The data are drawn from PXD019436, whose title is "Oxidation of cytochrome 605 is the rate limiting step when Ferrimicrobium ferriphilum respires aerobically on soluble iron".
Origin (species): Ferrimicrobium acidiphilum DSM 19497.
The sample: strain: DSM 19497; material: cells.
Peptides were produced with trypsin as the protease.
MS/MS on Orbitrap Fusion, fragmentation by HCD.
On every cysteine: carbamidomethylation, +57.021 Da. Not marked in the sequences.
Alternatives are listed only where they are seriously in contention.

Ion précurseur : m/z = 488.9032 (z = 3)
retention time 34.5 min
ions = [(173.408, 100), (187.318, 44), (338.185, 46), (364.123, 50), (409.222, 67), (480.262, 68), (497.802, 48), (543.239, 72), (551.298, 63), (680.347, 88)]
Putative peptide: EDLNALEEAAAYR (confidence 99%)
Modifications: none; Theoretical neutral mass: 1463.6892 Da; Error: -1.0 ppm; Explained intensity: 63%; Cleavages seen: 6 of 12; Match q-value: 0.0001; From protein: Chromosome-partitioning protein Spo0J (spo0C, A0A0D8FU15); Precursor neutral mass: 1463.688 Da; Order not shown by the fragments: E1-A5, L6-E7, Y12-R13
Peak annotations:
ion	m/z
y2	338.185
y3	409.222
y4	480.262
y5	551.298
y6	680.347
b5	543.239